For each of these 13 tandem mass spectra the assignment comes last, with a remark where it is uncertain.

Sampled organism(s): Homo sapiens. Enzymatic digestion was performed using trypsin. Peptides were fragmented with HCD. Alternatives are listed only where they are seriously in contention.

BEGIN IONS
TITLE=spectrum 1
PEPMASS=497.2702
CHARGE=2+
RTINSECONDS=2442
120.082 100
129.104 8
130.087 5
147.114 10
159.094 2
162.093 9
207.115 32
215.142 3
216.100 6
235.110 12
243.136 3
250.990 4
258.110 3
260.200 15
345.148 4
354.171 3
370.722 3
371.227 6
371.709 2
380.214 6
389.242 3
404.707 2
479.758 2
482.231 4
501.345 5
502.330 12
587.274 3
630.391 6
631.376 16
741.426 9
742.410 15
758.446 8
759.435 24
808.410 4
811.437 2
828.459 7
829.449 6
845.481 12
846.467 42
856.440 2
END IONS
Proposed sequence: FSQELQ[Deamidated]LK
Confidence: 0.98
Theoretical neutral mass: 992.5179 Da
Organism: Homo sapiens
Assignments:
imm F: 120.082
y(1)-H2O: 129.104
y(1)-NH3: 130.087
y(1): 147.114
a(2): 207.115
internal EL-CO: 215.142
internal SQ: 216.100
b(2): 235.110
internal EL: 243.136
internal QE: 258.110
y(2): 260.200
y(6)-NH3++: 371.709
y(3): 389.242
y(4): 502.330
y(5): 631.376
y(6)-H2O: 741.426
y(6)-NH3: 742.410
y(6): 759.435
y(7)-H2O: 828.459
y(7)-NH3: 829.449
y(7): 846.467

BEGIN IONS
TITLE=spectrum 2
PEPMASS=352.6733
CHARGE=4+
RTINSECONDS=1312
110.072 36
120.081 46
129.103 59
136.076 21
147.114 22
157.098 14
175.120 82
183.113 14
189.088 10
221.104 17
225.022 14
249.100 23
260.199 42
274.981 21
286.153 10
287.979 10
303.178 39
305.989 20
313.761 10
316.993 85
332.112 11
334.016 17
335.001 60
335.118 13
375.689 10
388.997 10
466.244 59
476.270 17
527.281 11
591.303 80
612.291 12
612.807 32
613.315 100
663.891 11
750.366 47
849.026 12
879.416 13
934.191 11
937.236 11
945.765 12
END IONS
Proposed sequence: SPSEKEHFYQR
Confidence: 0.99
Theoretical neutral mass: 1406.6579 Da
Organism: Homo sapiens
Assignments:
imm H: 110.072
imm F: 120.081
imm Y: 136.076
a(2): 157.098
y(1): 175.120
y(2)-NH3: 286.153
y(2): 303.178
y(5)++: 375.689
y(3): 466.244
y(9)++: 612.291
y(4): 613.315
y(5): 750.366
y(6): 879.416

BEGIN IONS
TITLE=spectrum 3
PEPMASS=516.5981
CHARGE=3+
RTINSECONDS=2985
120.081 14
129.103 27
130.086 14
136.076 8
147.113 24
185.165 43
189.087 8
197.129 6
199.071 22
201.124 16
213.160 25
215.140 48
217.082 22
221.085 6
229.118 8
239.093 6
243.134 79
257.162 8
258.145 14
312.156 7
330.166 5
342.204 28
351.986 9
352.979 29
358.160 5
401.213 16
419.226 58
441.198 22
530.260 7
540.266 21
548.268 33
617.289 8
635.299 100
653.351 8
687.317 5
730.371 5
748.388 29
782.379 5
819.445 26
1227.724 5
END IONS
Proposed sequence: LEVLESQ[Deamidated]LSEGSQK
Confidence: 0.98
Theoretical neutral mass: 1546.7726 Da
Organism: Homo sapiens
Assignments:
y(1)-H2O: 129.103
y(1)-NH3: 130.086
y(1): 147.113
internal VL-CO: 185.165
internal ES-CO: 189.087
internal ES-H2O: 199.071
internal LS: 201.124
internal VL: 213.160
a(2): 215.140
internal ES: 217.082
internal EV: 229.118
b(2): 243.134
y(2)-H2O: 257.162
y(2)-NH3: 258.145
internal LES-H2O: 312.156
internal LES: 330.166
b(3): 342.204
y(4)-H2O: 401.213
y(4): 419.226
y(5)-H2O: 530.260
y(5): 548.268
y(6)-H2O: 617.289
y(6): 635.299
b(6)-H2O: 653.351
y(7)-H2O: 730.371
y(7): 748.388

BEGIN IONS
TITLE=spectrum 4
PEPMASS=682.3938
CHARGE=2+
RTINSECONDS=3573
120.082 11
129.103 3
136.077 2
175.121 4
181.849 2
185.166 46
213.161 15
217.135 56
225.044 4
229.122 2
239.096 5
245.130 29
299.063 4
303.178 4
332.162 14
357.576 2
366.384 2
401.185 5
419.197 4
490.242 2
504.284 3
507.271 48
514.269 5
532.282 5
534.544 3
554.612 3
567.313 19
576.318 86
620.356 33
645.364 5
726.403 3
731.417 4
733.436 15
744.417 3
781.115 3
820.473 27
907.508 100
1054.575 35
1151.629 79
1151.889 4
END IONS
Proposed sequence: VIPFSSLLGFQR
Confidence: 0.99
Theoretical neutral mass: 1362.7660 Da
Organism: Homo sapiens
Assignments:
imm F: 120.082
y(1): 175.121
a(2): 185.166
b(2): 213.161
internal PF-CO: 217.135
internal PF: 245.130
y(2): 303.178
internal PFS: 332.162
internal PFSS: 419.197
y(4)-NH3: 490.242
y(4): 507.271
internal PFSSL: 532.282
y(10)-H2O++: 567.313
y(10)++: 576.318
y(5): 620.356
internal PFSSLL: 645.364
y(6): 733.436
y(7): 820.473
y(8): 907.508
y(9): 1054.575
y(10): 1151.629

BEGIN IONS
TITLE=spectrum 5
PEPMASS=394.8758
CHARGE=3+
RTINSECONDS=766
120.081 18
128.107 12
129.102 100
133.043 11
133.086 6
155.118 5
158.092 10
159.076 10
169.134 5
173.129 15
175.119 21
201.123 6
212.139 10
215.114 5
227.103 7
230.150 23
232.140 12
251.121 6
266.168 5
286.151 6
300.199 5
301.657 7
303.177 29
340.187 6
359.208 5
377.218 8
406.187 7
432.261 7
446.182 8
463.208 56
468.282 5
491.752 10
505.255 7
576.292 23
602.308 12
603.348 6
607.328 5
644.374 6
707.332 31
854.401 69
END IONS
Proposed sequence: VTKFMLC[Carbamidomethyl]AGR
Confidence: 0.99
Theoretical neutral mass: 1181.6049 Da
Organism: Homo sapiens
Assignments:
imm F: 120.081
imm C(cam): 133.043
y(1)-NH3: 158.092
a(2): 173.129
y(1): 175.119
b(2): 201.123
internal TK-H2O: 212.139
y(2)-NH3: 215.114
internal TK: 230.150
y(2): 232.140
y(3)-NH3: 286.151
y(3): 303.177
internal TKF-H2O: 359.208
internal TKF: 377.218
y(4)-NH3: 446.182
y(4): 463.208
y(8)++: 491.752
y(5): 576.292
b(5): 607.328
y(6): 707.332
y(7): 854.401

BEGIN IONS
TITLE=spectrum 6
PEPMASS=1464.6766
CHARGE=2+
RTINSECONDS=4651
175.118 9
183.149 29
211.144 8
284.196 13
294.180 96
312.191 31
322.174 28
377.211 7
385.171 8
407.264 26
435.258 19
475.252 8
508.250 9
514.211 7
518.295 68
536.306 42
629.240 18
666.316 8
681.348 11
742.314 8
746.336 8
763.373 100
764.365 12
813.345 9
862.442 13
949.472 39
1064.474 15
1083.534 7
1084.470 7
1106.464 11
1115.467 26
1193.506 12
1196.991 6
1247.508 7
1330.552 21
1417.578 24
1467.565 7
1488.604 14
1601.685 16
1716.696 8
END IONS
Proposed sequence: [Gln->pyro-Glu]-QLPITYPSAEEDLASHEDSVPSAMTTR
Confidence: 0.90
Theoretical neutral mass: 2927.3495 Da
Organism: Homo sapiens
Assignments:
y(1): 175.118
internal LP-CO: 183.149
internal LP: 211.144
a(3): 294.180
internal PIT: 312.191
b(3): 322.174
y(3): 377.211
internal PSAE: 385.171
a(4): 407.264
b(4): 435.258
internal PITY: 475.252
y(4): 508.250
internal PSAEE: 514.211
b(5)-H2O: 518.295
b(5): 536.306
internal PSAEED: 629.240
y(6): 666.316
b(6)-H2O: 681.348
y(7)-NH3: 746.336
y(7): 763.373
y(8): 862.442
y(9): 949.472
b(10): 1083.534

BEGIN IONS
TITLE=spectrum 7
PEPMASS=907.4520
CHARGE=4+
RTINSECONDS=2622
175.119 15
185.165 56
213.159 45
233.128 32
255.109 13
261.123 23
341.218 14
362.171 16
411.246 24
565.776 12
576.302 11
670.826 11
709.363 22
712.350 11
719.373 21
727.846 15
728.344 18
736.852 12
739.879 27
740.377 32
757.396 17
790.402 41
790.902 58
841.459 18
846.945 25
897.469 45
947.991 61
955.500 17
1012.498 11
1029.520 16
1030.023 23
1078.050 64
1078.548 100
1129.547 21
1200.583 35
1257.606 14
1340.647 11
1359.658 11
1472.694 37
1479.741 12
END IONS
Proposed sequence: [Carbamyl]-IVQTYHVNMAGTNPYTTITPQEINGKWDHVR
Confidence: 0.90
Theoretical neutral mass: 3625.7736 Da
Organism: Homo sapiens
Assignments:
y(1): 175.119
internal PY-CO: 233.128
internal PY: 261.123
internal PYT: 362.171
y(3): 411.246
internal PYTTI: 576.302
b(12)-H2O++: 670.826
y(5): 712.350
b(13)-H2O++: 727.846
b(13)-NH3++: 728.344
b(13)++: 736.852
y(12)++: 739.879
y(12)++ isotope: 740.377
y(13)++: 790.402
y(13)++ isotope: 790.902
y(14)++: 846.945
y(7): 897.469
y(16)++: 947.991
y(17)++: 1029.520
y(17)++ isotope: 1030.023
y(18)++: 1078.050
y(18)++ isotope: 1078.548
b(9): 1129.547
b(10): 1200.583
b(11): 1257.606
b(12)-H2O: 1340.647
b(13): 1472.694

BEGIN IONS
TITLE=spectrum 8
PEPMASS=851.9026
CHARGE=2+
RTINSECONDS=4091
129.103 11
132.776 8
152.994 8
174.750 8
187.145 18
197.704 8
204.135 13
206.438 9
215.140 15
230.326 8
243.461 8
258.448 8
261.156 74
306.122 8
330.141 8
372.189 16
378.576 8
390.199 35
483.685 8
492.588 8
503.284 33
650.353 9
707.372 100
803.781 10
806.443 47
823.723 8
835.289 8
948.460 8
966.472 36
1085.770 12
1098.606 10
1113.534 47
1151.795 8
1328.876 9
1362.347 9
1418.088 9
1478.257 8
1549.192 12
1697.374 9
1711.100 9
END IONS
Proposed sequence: ITNNM[Oxidation]FC[Carbamidomethyl]VGFLEGGK
Confidence: 0.90
Theoretical neutral mass: 1701.7855 Da
Assignments:
y(1)-H2O: 129.103
a(2): 187.145
y(2): 204.135
b(2): 215.140
y(3): 261.156
internal TNN: 330.141
y(4)-H2O: 372.189
y(4): 390.199
y(5): 503.284
y(6): 650.353
y(7): 707.372
y(8): 806.443
y(9)-H2O: 948.460
y(9): 966.472
y(10): 1113.534

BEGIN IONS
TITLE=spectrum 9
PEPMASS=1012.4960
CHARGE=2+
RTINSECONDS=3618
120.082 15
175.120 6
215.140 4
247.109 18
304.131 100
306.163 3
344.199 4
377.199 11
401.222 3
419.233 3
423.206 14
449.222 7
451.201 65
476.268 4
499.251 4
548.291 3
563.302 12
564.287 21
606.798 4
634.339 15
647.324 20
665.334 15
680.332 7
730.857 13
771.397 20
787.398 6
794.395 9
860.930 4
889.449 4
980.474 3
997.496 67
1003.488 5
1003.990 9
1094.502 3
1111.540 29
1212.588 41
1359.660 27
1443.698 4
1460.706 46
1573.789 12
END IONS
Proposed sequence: [Acetyl]-GFGFITFTNPEHASVAMR
Confidence: 0.99
Theoretical neutral mass: 2022.9622 Da
Organism: Homo sapiens
Assignments:
imm F: 120.082
y(1): 175.120
internal IT: 215.140
b(2): 247.109
b(3): 304.131
y(2): 306.163
y(3): 377.199
internal GFIT: 419.233
a(4): 423.206
b(4): 451.201
y(4): 476.268
y(9)++: 499.251
y(5): 563.302
b(5): 564.287
y(11)++: 606.798
y(6): 634.339
b(6)-H2O: 647.324
b(6): 665.334
y(12)++: 680.332
y(13)++: 730.857
y(7): 771.397
y(14)++: 787.398
b(7)-H2O: 794.395
y(15)++: 860.930
y(16)++: 889.449
y(9)-NH3: 980.474
y(9): 997.496
parent-H2O++: 1003.488
parent-NH3++: 1003.990
y(10): 1111.540
y(11): 1212.588
y(12): 1359.660
y(13): 1460.706
y(14): 1573.789

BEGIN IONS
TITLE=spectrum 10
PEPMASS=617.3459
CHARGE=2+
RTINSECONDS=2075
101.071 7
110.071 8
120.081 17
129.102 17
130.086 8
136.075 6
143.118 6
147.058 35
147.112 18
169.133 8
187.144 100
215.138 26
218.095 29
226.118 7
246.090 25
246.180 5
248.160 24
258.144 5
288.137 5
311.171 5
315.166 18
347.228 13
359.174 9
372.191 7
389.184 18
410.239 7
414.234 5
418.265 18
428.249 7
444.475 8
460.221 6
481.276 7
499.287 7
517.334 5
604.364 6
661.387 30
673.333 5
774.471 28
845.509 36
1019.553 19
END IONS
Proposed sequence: [Carbamyl]-TLMALGSVAVTK
Confidence: 0.99
Theoretical neutral mass: 1232.6799 Da
Organism: Homo sapiens
Assignments:
y(1)-H2O: 129.102
y(1)-NH3: 130.086
y(1): 147.112
y(2): 248.160
b(2): 258.144
internal GSVA: 315.166
y(3): 347.228
b(3): 389.184
y(4): 418.265
b(4): 460.221
y(5): 517.334
y(6): 604.364
y(7): 661.387
y(8): 774.471
y(9): 845.509

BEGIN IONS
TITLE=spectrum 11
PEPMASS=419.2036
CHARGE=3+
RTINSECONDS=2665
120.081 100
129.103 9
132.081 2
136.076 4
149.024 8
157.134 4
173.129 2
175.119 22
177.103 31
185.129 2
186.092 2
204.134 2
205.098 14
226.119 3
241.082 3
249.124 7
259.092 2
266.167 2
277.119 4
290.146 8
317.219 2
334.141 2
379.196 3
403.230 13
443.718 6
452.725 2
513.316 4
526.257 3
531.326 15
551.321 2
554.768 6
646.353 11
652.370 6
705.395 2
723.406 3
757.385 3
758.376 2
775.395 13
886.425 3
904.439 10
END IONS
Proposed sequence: FGFEEN[Deamidated]KIDR
Confidence: 0.99
Theoretical neutral mass: 1254.5881 Da
Organism: Homo sapiens
Assignments:
imm F: 120.081
y(1): 175.119
a(2): 177.103
b(2): 205.098
internal EE-H2O: 241.082
internal FE-CO: 249.124
internal EE: 259.092
y(4)++: 266.167
internal FE: 277.119
y(2): 290.146
internal GFE: 334.141
y(6)-H2O++: 379.196
y(3): 403.230
y(7)-H2O++: 443.718
y(7)++: 452.725
y(4)-H2O: 513.316
y(8)++: 526.257
y(4): 531.326
y(9)++: 554.768
y(5): 646.353
y(6)-H2O: 757.385
y(6)-NH3: 758.376
y(6): 775.395
y(7)-H2O: 886.425
y(7): 904.439

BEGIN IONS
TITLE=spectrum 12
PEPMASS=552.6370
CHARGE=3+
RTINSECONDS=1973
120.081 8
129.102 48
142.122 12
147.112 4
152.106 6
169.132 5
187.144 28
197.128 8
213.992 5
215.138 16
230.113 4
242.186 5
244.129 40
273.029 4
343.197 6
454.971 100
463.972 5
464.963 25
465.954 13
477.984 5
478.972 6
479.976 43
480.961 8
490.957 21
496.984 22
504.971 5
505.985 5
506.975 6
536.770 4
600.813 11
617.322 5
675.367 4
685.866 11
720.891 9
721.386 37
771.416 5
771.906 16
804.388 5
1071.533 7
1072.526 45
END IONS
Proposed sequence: LTAGLKPGQDAN[Deamidated]LTQK
Confidence: 0.55
Competing matches: LTAGLKPGQDANLTQ[Deamidated]K (0.45)
The site of the modification is ambiguous.
Organism: Homo sapiens
Assignments (top candidate):
y(1)-H2O: 129.102
y(1): 147.112
a(2): 187.144
b(2)-H2O: 197.128
b(2): 215.138
internal TAG: 230.113
b(4): 343.197
y(10)++: 536.770
y(11)++: 600.813
y(6): 675.367
y(13)++: 685.866
y(14)++: 721.386
y(15)++: 771.906
y(10): 1072.526

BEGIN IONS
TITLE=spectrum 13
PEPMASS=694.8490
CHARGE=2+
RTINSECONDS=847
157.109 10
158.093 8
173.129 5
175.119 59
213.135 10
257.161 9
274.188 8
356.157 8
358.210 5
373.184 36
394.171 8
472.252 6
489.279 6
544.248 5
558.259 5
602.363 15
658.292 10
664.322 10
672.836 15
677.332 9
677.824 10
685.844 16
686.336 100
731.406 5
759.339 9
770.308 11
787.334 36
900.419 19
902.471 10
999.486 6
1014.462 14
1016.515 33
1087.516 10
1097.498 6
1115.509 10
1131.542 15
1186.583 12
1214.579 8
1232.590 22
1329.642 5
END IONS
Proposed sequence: RTDNGNELNTVR
Confidence: 0.99
Theoretical neutral mass: 1387.6804 Da
Organism: Homo sapiens
Assignments:
y(1)-H2O: 157.109
y(1)-NH3: 158.093
y(1): 175.119
y(2)-NH3: 257.161
y(2): 274.188
b(3)-NH3: 356.157
y(3)-NH3: 358.210
b(3): 373.184
b(7)++: 394.171
y(4)-NH3: 472.252
y(4): 489.279
b(5): 544.248
b(10)++: 558.259
y(5): 602.363
b(6): 658.292
parent-H2O++: 685.844
parent-NH3++: 686.336
y(6): 731.406
a(7): 759.339
b(7)-NH3: 770.308
b(7): 787.334
b(8): 900.419
y(8): 902.471
y(9)-NH3: 999.486
b(9): 1014.462
y(9): 1016.515
a(10): 1087.516
b(10)-H2O: 1097.498
b(10): 1115.509
y(10): 1131.542
a(11): 1186.583
b(11): 1214.579
y(11): 1232.590